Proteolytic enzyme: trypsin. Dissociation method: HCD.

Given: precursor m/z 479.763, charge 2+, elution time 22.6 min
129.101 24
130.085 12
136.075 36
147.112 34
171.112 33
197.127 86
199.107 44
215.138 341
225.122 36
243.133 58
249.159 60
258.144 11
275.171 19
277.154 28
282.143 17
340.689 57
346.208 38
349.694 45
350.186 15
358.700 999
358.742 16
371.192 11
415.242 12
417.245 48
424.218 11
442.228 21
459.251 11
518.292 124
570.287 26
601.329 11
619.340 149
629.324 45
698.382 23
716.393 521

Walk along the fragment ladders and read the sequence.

The precursor at m/z 479.763, charge 2+, has a neutral mass of 957.511 Da.

The y-ion series, read from the C-terminus, with a start of 19.018 (water plus a proton):
y1 147.112: +128.094 = K
y2 275.171: +128.059 = Q
y3 346.208: +71.037 = A
y4 417.245: +71.037 = A
y5 518.292: +101.047 = T
y6 619.340: +101.048 = T
y7 716.393: +97.053 = P
Gap from the last y ion to MH+: 242.13 = a mass that would fit E + L/I, or K + N

Putting the steps together: (242.13 Da)PTTAAQK. This is not a full sequence.

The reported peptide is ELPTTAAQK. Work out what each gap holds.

EL accounts for the 242.13 gap (calc. 242.127).
Whole peptide: calculated 957.513 Da, measured 957.511.

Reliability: very high, 99%
Assigned peaks: y1 at 147.112 | y2 at 275.171 | y3 at 346.208 | y4 at 417.245 | y5 at 518.292 | y6 at 619.340 | y7 at 716.393 | y7^2+ at 358.700 | y8^2+ at 415.242 | b2 at 243.133 | y1-H2O at 129.101 | y1-NH3 at 130.085 | y2-NH3 at 258.144 | y6-H2O at 601.329 | y7-H2O at 698.382 | y7-H2O^2+ at 349.694 | y7-NH3^2+ at 350.186 | b2-H2O at 225.122 | a2 at 215.138 | internal PT-CO at 171.112 | internal PT at 199.107 | internal PTTA at 371.192 | internal PTTAA at 442.228 | internal PTTAAQ at 570.287